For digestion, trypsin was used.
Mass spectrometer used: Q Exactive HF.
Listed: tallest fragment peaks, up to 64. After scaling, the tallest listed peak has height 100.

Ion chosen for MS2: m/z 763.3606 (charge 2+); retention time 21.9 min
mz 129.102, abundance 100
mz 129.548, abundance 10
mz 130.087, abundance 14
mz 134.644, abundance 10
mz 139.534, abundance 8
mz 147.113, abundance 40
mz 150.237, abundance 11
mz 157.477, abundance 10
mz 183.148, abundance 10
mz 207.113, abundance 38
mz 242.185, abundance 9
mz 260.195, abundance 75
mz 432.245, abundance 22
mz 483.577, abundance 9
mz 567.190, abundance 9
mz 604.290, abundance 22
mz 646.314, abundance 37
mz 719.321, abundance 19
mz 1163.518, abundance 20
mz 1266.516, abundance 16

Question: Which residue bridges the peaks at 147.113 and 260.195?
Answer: gap=113.082; residue=leucine or isoleucine (L/I); residue mass=113.084

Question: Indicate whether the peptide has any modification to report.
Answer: Yes. On the peptide: deamidation on N10.

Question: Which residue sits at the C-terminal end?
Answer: Lysine (K).

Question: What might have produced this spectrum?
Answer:
* SFKDSNKDGN[+0.9840]GDLK [98%]

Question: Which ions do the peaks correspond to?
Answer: y1-H2O 129.102 | y1-NH3 130.087 | y1 147.113 | a2 207.113 | y2-H2O 242.185 | y2 260.195 | y4 432.245 | y6 604.290 | y12++ 646.314 | y7 719.321 | y11 1163.518 | b12 1266.516

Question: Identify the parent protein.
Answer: Amino acid transporter heavy chain SLC3A1 (SLC3A1, Q07837), residues 130 to 143.

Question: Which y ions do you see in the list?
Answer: y1, y2, y4, y6, y7, y11 and y12.

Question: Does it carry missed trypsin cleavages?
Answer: 2, on the C-terminal side of K3 and K7.

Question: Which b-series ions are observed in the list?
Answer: b12.